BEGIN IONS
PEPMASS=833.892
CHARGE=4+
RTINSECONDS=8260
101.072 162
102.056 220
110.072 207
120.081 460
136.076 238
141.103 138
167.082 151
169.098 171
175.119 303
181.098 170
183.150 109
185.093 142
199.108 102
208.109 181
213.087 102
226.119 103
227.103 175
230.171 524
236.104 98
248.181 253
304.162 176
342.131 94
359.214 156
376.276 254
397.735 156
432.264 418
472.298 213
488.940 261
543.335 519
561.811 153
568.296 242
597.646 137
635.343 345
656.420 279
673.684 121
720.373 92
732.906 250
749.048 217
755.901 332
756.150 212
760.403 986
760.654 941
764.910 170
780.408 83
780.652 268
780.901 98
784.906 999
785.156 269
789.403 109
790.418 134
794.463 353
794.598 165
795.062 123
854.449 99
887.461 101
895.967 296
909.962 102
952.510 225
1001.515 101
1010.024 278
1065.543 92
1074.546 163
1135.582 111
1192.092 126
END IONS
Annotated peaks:
imm(Q): 101.072
imm(E): 102.056
imm(F): 120.081
y1+: 175.119
tag ion: 230.171
y2+: 304.162
internal PED: 342.131
b1+: 359.214
b2+: 472.298
y9+++: 488.940
b3+: 543.335
b4+: 656.420
y9++: 732.906
y10++: 790.418
y11++: 854.449
y12-H3PO4++: 895.967
y13-H3PO4++: 952.510
y14-H3PO4++: 1010.024
y15-H3PO4++: 1074.546
Potential peptides:
- (+229.16)-ELALS(+79.97)S(+79.97)PEDLT(+79.97)QDFEELK(+229.16)REER (95%)
Elemental formula: C128[13C]8H223N32[15N]2O56P3
Calculated mass: 3331.5069 Da
Cleavages seen: 9 of 21
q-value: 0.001
Protein match: Microtubule-associated protein 1A (Map1a, Q9QYR6)
Order taken from the database: S5-T11, F14-E20

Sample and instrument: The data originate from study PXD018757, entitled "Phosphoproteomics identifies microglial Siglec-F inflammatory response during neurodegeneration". Sample species: Mus musculus. Experimental condition: method: TMT labelled, phosphopeptide enrichment, LC-MS/MS. The protease used was trypsin. These are HCD spectra.